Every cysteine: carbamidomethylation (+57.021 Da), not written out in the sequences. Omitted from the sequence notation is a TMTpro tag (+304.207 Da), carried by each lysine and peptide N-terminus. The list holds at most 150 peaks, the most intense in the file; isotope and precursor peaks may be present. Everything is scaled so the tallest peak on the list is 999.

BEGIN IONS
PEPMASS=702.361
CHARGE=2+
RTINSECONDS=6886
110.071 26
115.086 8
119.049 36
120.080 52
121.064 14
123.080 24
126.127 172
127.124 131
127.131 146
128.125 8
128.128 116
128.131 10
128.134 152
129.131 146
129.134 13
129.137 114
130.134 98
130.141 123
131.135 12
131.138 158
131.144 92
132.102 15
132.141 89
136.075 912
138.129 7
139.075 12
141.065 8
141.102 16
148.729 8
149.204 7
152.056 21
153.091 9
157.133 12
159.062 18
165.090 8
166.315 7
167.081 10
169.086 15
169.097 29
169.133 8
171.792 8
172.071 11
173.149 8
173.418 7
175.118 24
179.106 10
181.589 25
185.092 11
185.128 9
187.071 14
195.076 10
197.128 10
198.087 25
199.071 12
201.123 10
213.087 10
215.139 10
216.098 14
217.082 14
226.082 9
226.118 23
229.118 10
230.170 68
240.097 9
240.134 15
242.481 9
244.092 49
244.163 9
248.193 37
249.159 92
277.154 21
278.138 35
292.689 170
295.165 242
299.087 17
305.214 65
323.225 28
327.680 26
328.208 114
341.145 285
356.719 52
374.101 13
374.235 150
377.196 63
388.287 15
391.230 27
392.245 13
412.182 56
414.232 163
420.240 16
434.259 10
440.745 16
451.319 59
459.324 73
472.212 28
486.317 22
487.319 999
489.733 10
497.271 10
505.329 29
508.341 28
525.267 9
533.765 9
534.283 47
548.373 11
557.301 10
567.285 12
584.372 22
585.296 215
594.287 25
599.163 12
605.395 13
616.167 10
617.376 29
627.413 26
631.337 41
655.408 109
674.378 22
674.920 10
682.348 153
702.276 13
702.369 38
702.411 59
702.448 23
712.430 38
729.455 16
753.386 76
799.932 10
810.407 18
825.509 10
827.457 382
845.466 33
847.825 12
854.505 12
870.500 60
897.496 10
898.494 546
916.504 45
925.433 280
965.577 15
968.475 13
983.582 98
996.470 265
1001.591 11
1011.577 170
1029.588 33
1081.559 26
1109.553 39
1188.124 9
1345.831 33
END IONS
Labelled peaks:
295.165  y2 +YL
472.212  b1 +S[Phospho]
585.296  b2 +L
682.348  b3 +P
753.386  b4 +A
810.407  b5 +G
925.433  b6 +D
996.470  b7 +A
1109.553  b8 +L
277.154  y2-H2O
487.319  b2-H3PO4
567.285  b2-H2O
584.372  b3-H3PO4
655.408  b4-H3PO4
712.430  b5-H3PO4
827.457  b6-H3PO4
898.494  b7-H3PO4
1011.577  b8-H3PO4
557.301  a2
968.475  a7
1081.559  a8
141.102  int PA-CO
157.133  int AL-CO
169.097  int PA
185.128  int AL
187.071  int DA
226.118  int PAG
244.092  int AGD
341.145  int PAGD
412.182  int PAGDA
525.267  int PAGDAL
136.075  immonium Y
305.214  whole tag
126.127  tag reporter
127.124  tag reporter
127.131  tag reporter
128.125  tag reporter
128.128  tag reporter
128.131  tag reporter
128.134  tag reporter
129.131  tag reporter
129.134  tag reporter
129.137  tag reporter
130.134  tag reporter
130.141  tag reporter
131.135  tag reporter
131.138  tag reporter
131.144  tag reporter
132.141  tag reporter
Assignment: S[Phospho]LPAGDALYL
Certainty: very strong, 99%
Lower-ranked matches: nothing close
Intensity explained: 71% | Cleavages seen: 8 of 9 | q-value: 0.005 | Source protein: Rho guanine nucleotide exchange factor 2 (Arhgef2, Q60875) | Protein positions: 885-894 | Taxon: Mus musculus | Specificity: one end was not made by the enzyme

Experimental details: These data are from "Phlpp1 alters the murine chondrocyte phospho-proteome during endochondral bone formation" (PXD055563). organism=Mus musculus. Peptides were generated by digestion with trypsin. The data come from Orbitrap Fusion Lumos.